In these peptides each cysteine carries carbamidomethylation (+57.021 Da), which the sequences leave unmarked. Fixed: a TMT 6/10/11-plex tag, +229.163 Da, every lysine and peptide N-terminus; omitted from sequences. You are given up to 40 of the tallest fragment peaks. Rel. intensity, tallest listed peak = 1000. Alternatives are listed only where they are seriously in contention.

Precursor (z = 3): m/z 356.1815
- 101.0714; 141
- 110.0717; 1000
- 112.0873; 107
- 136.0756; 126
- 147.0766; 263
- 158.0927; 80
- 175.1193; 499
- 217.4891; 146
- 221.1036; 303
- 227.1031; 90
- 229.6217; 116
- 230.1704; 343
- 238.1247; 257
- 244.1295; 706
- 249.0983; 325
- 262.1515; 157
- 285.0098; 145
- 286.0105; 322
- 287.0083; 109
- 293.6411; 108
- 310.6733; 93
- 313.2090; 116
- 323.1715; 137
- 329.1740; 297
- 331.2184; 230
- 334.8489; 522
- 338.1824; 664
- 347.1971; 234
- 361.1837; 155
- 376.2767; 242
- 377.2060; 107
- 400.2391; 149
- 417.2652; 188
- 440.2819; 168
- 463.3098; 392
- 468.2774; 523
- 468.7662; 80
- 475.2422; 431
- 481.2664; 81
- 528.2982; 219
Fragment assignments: 175.1193: y1 +R | 475.2422: y3 +NW | 238.1247: y3^2+ | 377.2060: b1 +M[Oxidation] | 158.0927: y1-NH3 | 293.6411: y5-NH3^2+ | 400.2391: b2-CH4SO | 528.2982: b4-CH4SO | 334.8489: precursor-CH4SO^3+ | 112.0873: immonium R-NH3 | 230.1704: intact tag
Peptide matches:
#1 M[Oxidation]SAGNWR: 85%
#2 another sequence or form: 15%
Modifications: oxidation on M1
Matched intensity: 27%
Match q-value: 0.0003
Observed mass: 1065.523 Da

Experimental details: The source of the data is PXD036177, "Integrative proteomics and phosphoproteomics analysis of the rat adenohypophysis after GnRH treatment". The sample derives from Rattus norvegicus. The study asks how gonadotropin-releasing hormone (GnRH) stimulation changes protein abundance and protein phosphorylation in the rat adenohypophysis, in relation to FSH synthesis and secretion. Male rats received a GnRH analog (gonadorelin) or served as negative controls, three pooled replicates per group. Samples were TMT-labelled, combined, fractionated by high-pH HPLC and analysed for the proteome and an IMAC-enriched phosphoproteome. Sample conditions: material: adenohypophysis; multiplexed conditions: negative control and GnRH (gonadorelin) treated. Peptides were generated by digestion with trypsin. Precursors were fragmented using HCD; instrument: Q Exactive HF.